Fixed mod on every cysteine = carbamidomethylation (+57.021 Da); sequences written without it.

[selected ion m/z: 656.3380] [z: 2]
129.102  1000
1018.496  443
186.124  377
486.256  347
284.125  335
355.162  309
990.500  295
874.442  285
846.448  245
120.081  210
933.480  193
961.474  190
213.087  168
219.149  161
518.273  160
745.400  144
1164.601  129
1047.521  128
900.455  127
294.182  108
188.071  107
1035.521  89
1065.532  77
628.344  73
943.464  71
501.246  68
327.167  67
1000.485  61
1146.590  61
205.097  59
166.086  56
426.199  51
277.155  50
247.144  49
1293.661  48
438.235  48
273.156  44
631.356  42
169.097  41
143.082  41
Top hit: VFDRINESGKF, very strong
Chemical formula: C59H90N16O18 | Calculated mass: 1310.6619 Da | Precursor error: -0.3 ppm | Backbone bonds with an ion: 8 of 10 | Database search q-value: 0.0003 | Protein match: Mitochondrial Ribosomal Protein, Small (mrps-22, Q9U3Q0) | Taxon: Caenorhabditis elegans
Annotated peaks: 120.081 (imm. F), 166.086 (y1), 219.149 (a2), 247.144 (b2), 273.156 (internal-SGK), 277.155 (y2-17), 294.182 (y2), 438.235 (y4), 501.246 (b4-17), 518.273 (b4), 631.356 (b5), 745.400 (b6), 846.448 (a7), 874.442 (b7), 933.480 (y8-17), 943.464 (b8-18), 961.474 (b8), 990.500 (a9), 1000.485 (b9-18), 1018.496 (b9), 1047.521 (y9-18), 1065.532 (y9), 1146.590 (b10)

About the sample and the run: The material is from Caenorhabditis elegans. Sample conditions: strain: syp-4::ha(ie29); gfp::cosa-1(meIs8); genotype: HA-tagged SYP-4, GFP-tagged COSA-1; material: meiotic nuclei from germline; time: young adult (48 hours after L1); medium: peptone-enriched nematode growth medium with E. coli OP50; treatment: bait: anti-HA antibody (SYP-4::HA); extract: anti-HA immunoprecipitation, in-gel digestion. The proteins were cleaved with chymotrypsin.